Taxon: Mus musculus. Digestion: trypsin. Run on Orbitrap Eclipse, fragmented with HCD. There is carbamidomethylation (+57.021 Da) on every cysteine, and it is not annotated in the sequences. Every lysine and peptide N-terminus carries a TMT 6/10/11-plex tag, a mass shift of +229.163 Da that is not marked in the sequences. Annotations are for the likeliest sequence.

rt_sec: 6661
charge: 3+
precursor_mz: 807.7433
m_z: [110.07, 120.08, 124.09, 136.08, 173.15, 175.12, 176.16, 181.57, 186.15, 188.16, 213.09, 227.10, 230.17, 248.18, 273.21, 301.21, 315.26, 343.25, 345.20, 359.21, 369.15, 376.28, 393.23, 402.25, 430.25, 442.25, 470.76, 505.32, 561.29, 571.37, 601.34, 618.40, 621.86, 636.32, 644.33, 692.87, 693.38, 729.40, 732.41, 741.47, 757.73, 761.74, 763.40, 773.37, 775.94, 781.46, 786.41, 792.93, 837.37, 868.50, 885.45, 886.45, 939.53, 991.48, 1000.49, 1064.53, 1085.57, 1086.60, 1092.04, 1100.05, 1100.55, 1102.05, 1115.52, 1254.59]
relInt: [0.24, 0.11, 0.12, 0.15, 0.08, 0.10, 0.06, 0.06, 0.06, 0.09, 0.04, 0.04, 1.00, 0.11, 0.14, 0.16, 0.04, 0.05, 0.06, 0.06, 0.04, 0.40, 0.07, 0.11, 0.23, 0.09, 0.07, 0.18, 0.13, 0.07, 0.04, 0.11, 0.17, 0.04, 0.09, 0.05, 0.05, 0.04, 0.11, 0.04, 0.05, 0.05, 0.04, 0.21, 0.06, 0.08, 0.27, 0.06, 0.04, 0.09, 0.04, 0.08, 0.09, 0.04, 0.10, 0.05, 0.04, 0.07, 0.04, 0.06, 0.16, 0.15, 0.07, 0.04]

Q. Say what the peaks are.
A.
imm. F 120.08
imm. Y 136.08
whole tag 230.17
a1 273.21
b1 301.21
y1 376.28
a2 402.25
b2 430.25
y2 505.32
b3 561.29
y3 618.40
y8²⁺ 621.86
b4-CH4SO 644.33
b5-CH4SO 773.37
y4 781.46
prec-CH4SO³⁺ 786.41
y11²⁺ 792.93
b5 837.37
y5 868.50
b6-CH4SO 886.45
y6 939.53
y7 1086.60
b8-CH4SO 1115.52

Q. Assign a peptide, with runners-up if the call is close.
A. AEMM(ox)ELNDRFASYIEK (0.98)

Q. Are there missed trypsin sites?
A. 1 missed, following R9.

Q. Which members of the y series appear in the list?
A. y1, y2, y3, y4, y5, y6, y7, y8 and y11.